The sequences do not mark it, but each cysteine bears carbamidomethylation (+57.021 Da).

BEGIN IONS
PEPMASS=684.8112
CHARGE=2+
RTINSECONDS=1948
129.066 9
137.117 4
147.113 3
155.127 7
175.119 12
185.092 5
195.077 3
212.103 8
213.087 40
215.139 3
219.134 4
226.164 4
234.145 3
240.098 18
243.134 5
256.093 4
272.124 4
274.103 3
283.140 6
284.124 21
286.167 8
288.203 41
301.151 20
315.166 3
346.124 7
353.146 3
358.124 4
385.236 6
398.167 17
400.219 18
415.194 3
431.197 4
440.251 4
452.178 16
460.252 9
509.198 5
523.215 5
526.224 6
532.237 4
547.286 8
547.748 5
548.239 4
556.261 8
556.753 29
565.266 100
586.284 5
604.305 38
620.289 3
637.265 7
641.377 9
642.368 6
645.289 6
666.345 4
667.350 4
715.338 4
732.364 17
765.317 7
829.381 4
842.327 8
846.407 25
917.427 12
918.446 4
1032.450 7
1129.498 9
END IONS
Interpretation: (pyro)-QQPDANQGSGDLR (confident, 99%)
Mods: cyclisation to pyroglutamate on the N-terminus
Formula: C54H85N19O23
Precursor mass error: +0.9 ppm
Share of listed intensity explained: 66%
Bond coverage: 9 of 12
Species: Homo sapiens
Measured neutral mass: 1367.608 Da
Fragment matches: 175.119 y1; 185.092 internal-PD-28; 212.103 a2; 213.087 internal-PD; 240.098 b2; 284.124 internal-PDA; 288.203 y2; 398.167 internal-PDAN; 415.194 y8-17^2; 452.178 b4; 460.252 y4; 523.215 b5; 526.224 internal-PDANQ; 547.286 y5; 556.261 y11-18^2; 556.753 y11-17^2; 565.266 y11^2; 604.305 y6; 620.289 y12-18^2; 637.265 b6; 715.338 y7-17; 732.364 y7; 765.317 b7; 829.381 y8-17; 846.407 y8

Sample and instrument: Sample from Homo sapiens. Conditions of this sample: material: cells; strain: 143B.TK- and its rho0 derivative (mixed); method: SILAC labelling, Q Exactive; silac mix: rho0 cells versus parental 143B.TK- cells. Proteins were proteolysed with trypsin. Acquired with HCD fragmentation.